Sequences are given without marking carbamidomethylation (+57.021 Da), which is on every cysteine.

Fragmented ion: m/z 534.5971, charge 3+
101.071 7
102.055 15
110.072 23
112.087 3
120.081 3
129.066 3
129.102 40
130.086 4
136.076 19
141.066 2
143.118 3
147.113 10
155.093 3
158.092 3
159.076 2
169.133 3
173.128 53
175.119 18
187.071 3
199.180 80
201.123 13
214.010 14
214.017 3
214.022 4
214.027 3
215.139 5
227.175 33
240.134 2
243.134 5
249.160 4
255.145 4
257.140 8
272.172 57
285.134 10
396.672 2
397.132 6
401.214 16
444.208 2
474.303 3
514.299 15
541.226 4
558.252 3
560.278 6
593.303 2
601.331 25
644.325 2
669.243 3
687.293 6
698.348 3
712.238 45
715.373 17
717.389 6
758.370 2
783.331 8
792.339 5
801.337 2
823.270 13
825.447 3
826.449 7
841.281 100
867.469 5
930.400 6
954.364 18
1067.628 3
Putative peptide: TVKEEGNENSLEPR
Estimated probability: 99%
Alternatives: none
Modifications: none
Molecular formula: C65H108N20O27
Error: +0.1 ppm
Share of listed intensity explained: 31%
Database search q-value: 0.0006
Measured neutral mass: 1600.769 Da
Labelled peaks:
* 102.055 = Imm-E
* 112.087 = Imm-R-NH3
* 158.092 = y1-NH3
* 173.128 = a2
* 175.119 = y1
* 201.123 = b2
* 255.145 = y2-NH3
* 272.172 = y2
* 401.214 = y3
* 444.208 = b8++
* 514.299 = y4
* 601.331 = y5
* 644.325 = b6
* 698.348 = y6-NH3
* 715.373 = y6
* 758.370 = b7

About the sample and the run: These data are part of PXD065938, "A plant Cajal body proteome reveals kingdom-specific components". The origin of the sample is Nicotiana benthamiana. Sample details: material: leaf; extract: streptavidin-enriched biotinylated proteins; treatment: biotin labelling; method: Q Exactive HF, top7; pooled peak list. Proteolytic enzyme: trypsin. The peak lists were processed by MaxQuant, which moves fragments of known charge to their 1+ m/z.